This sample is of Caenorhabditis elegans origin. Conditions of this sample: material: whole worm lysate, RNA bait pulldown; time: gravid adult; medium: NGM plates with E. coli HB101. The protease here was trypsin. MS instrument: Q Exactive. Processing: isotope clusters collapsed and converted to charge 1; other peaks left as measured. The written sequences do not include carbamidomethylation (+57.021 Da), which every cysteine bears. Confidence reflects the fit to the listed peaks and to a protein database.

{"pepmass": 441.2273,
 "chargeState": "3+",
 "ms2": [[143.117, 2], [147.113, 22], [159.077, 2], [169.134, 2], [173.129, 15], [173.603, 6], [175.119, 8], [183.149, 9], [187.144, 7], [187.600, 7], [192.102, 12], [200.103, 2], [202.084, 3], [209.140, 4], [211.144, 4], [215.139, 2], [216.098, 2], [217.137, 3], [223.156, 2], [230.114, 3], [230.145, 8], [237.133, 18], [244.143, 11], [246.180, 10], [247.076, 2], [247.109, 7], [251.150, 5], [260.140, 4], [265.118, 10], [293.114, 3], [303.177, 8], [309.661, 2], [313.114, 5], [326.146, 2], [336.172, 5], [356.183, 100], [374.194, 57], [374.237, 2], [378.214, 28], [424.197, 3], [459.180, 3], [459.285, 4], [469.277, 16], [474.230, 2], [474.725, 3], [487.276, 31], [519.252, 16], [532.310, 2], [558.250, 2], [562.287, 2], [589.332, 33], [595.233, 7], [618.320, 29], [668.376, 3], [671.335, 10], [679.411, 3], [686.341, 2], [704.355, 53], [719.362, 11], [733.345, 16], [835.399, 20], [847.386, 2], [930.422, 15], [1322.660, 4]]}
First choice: HVHIMDGGTQVK
Estimated confidence: almost certain, 99%
Alternatives: none found
Chemical formula: C56H92N18O17S
Explained intensity: 66%
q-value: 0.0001
Neutral mass: 1320.660 Da
Residues the ladder does not order: H1-V2
Ion assignments: 356.18 (b3-H2O); 374.19 (b3); 704.36 (y7); 589.33 (y6); 487.28 (b4); 618.32 (b5); 147.11 (y1); 835.40 (y8); 237.13 (b2); 733.35 (b6); 930.42 (b9-H2O); 244.14 (b4++); 246.18 (y2); 187.60 (b3++); 251.15 (internal HI); 209.14 (a2); 459.29 (a4); 230.11 (internal TQ); 474.73 (b9++); 424.20 (b8++); 847.39 (b8); 309.66 (b5++); 216.10 (internal GGT); 374.24 (y3); 686.34 (y7-H2O); 247.08 (internal MD); 159.08 (internal GT); 532.31 (y5); 223.16 (internal HI-CO)